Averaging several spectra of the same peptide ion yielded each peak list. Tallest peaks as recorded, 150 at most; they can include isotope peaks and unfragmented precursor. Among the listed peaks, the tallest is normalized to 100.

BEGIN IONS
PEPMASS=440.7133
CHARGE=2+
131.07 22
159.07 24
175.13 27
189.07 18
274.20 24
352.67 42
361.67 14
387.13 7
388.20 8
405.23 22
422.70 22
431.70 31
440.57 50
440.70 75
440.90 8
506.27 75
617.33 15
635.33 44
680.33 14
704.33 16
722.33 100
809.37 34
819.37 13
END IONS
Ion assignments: a2 (131.07); b2 (159.07); y1 (175.13); y2 (274.20); y6²⁺ (361.67); y3-H2O (387.13); y3-NH3 (388.20); y3 (405.23); p-H2O²⁺ (431.70); y4 (506.27); y5-H2O (617.33); y5 (635.33); y6-H2O (704.33); y6 (722.33); y7 (809.37)
Leading candidate: ASSETMVR
Confidence in the match: very strong
Calculated mass: 879.4120 Da
Backbone bonds with an ion: 7 of 7
From protein: Glial fibrillary acidic protein (Gfap, P47819)
Position in protein: 14-21
Protein's organism: Rattus norvegicus
Residues whose order the peaks leave open: none

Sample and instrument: The sample was obtained from Rattus norvegicus. Precursor fragmentation: CID. Low-resolution MS/MS; allow 0.5 m/z on fragment masses.